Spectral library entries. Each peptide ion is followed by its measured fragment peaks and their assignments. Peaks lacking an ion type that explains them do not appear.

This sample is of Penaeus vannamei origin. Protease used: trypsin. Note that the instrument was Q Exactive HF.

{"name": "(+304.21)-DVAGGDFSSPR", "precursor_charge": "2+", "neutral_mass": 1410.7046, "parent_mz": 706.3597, "peaks": {"175.118": [4249, "y1"], "255.144": [4279, "y2-NH3"], "272.170": [1187, "y2"], "420.236": [10000, "b1"], "519.304": [1712, "b2"], "593.302": [5580, "y5"], "819.409": [2028, "b6"], "822.368": [1504, "y8"], "893.402": [2834, "y9"], "992.475": [3875, "y10"]}}
Chance of being right: 99%

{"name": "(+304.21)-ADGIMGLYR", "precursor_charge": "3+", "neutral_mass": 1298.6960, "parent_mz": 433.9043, "peaks": {"104.053": [3485, "immonium M"], "136.075": [2084, "immonium Y"], "175.119": [3063, "y1"], "321.155": [1940, "y2-NH3"], "338.181": [1290, "y2"], "376.246": [2530, "b1"], "491.272": [3655, "b2"], "508.286": [8776, "y4"], "548.295": [10000, "b3"], "633.385": [1540, "a4"], "639.327": [6712, "y5"], "661.378": [2298, "b4"]}}
Chance of being right: 99%